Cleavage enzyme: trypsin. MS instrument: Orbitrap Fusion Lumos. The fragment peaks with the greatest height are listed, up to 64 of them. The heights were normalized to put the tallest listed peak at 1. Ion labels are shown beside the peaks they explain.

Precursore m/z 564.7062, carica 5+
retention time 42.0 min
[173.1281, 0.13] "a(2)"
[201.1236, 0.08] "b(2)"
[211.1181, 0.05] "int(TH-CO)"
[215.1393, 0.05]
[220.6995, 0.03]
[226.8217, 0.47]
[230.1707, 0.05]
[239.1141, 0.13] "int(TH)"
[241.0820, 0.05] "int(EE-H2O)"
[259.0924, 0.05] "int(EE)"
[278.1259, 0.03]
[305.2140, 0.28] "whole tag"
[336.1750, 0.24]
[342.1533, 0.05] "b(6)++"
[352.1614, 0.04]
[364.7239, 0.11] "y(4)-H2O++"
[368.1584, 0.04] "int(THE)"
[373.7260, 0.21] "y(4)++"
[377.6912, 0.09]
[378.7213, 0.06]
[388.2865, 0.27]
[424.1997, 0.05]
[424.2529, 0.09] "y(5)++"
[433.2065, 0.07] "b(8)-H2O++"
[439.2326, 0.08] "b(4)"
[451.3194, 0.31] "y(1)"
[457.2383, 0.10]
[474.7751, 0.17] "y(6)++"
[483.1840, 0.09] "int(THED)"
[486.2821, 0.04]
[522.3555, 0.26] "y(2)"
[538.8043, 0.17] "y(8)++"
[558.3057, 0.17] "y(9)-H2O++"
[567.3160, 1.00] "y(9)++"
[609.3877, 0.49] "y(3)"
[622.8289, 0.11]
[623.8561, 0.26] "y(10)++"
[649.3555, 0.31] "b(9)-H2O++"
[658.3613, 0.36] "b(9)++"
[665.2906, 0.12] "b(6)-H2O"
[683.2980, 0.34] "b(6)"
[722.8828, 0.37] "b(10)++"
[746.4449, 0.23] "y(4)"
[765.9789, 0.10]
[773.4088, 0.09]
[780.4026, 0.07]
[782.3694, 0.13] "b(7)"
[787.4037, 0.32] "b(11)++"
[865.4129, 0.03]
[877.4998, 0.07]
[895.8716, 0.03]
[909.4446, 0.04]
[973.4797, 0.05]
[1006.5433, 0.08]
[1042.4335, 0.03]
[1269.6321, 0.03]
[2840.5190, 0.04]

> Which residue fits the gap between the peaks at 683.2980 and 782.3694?
That is a gap of 99.0714, so it matches valine (V) (residue mass 99.0684).

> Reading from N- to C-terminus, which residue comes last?
Lysine [K].

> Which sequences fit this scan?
{"TVTHEDVTK(+304.21)EELGGATTHSAK(+304.21)": "99%"}